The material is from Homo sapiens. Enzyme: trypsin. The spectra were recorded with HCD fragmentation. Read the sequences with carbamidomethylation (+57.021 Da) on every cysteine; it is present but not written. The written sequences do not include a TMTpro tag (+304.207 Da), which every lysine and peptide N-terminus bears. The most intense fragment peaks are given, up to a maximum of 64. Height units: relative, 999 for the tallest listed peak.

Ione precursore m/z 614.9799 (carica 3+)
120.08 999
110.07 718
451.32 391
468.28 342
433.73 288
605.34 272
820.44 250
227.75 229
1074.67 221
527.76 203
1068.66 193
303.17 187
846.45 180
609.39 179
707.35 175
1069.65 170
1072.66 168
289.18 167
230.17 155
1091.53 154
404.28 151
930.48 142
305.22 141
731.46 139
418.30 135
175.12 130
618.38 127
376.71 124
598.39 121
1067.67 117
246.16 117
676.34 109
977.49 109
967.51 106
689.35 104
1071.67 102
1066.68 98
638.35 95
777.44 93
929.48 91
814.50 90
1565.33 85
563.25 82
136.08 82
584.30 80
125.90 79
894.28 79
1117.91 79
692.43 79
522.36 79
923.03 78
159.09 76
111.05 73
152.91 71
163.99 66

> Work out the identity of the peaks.
y1 +R at 175.12, y2 +A at 246.16, y5 +MGE at 563.25, y6 +L at 676.34, y8 +GL at 846.45, y9 +M at 977.49, y10 +N at 1091.53, b1 +Y at 468.28, b2 +H at 605.34, b2 2+ at 303.17, b3 2+ +F at 376.71, b4 2+ +N at 433.73, b6 2+ +MG at 527.76, b7 2+ +L at 584.30, immonium H at 110.07, immonium F at 120.08, immonium Y at 136.08, whole tag at 305.22

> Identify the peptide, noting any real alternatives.
YHFNMGLLMGEAR (confident, 99%)

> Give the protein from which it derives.
Glutamine--tRNA ligase (QARS1, P47897), residues 142 to 154.

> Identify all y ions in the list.
y1, y2, y5, y6, y8, y9 and y10.